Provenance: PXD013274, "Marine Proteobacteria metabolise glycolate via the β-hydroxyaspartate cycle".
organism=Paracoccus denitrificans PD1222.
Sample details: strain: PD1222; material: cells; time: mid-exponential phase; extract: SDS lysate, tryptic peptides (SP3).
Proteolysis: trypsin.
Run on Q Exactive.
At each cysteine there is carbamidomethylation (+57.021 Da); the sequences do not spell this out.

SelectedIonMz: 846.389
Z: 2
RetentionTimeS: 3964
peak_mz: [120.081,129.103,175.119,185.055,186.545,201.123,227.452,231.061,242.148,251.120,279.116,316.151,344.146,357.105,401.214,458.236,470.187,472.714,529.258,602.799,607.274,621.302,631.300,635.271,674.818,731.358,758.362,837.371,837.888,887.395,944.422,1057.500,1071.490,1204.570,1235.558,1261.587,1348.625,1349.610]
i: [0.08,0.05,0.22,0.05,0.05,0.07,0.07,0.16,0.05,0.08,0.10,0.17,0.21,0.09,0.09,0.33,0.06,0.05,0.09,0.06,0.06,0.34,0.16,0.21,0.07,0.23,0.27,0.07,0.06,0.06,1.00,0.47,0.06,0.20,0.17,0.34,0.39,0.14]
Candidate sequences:
1) DDLSGFIGEHYGPER - firm
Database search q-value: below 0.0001
Taxon: Paracoccus denitrificans
Explained peaks:
imm F	120.081
y1	175.119
LS internal	201.123
b2	231.061
a3	316.151
b3	344.146
y3	401.214
y4	458.236
b5-H2O	470.187
y8++	472.714
y9++	529.258
y10++	602.799
a6	607.274
y5	621.302
y11++	631.300
b6	635.271
y12++	674.818
y13++	731.358
y6	758.362
precursor-H2O++	837.371
precursor-NH3++	837.888
y7	887.395
y8	944.422
y9	1057.500
b10	1071.490
y10	1204.570
y11	1261.587
y12	1348.625